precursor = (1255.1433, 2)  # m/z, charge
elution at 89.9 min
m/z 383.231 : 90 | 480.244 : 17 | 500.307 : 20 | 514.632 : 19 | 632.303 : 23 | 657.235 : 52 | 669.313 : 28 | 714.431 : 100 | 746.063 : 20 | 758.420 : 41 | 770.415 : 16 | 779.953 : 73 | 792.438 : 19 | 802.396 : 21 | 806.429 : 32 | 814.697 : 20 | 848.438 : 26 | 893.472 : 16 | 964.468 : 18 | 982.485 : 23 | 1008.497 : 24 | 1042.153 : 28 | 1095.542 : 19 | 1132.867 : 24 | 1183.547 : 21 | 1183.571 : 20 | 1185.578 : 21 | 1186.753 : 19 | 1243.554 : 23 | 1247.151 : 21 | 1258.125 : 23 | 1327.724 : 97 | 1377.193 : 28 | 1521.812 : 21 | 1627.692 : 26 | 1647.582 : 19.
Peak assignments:
y4 480.244
y9 893.472
y10 1008.497
y11 1095.542
y15 1521.812
b6 632.303
b13 1327.724
Hits:
1. DAQAFVGLGELLISSDTGAALDAFK (0.90)
PTMs: none
Molecular formula: C112H177N27O38
Theoretical neutral mass: 2508.2748 Da
Bonds covered: 7 of 24
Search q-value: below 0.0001
Neutral mass: 2508.272 Da

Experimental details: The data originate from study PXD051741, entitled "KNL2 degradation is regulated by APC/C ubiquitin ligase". The sample was sourced from Arabidopsis thaliana. The sample: extract: IgG bead affinity purification, in-gel tryptic digest. Digestion protease: trypsin. Measured on maXis.